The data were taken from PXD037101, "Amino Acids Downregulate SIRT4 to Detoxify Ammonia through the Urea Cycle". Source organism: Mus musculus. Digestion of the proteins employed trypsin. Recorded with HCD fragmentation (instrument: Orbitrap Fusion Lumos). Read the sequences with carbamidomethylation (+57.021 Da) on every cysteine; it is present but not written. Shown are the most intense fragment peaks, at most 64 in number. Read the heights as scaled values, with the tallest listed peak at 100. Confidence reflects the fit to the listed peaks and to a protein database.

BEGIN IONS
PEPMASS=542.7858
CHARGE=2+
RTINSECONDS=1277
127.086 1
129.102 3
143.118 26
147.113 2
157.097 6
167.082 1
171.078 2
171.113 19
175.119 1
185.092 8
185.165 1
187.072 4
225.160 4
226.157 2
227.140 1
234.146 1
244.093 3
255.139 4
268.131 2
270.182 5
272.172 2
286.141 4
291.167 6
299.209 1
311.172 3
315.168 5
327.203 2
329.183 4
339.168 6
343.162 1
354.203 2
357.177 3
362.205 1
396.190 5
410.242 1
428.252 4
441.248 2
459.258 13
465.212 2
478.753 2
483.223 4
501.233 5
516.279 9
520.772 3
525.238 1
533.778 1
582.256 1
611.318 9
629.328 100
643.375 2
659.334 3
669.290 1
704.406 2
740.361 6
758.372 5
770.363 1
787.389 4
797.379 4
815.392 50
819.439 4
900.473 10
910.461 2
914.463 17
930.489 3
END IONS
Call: unknown
Neutral mass: 1083.557 Da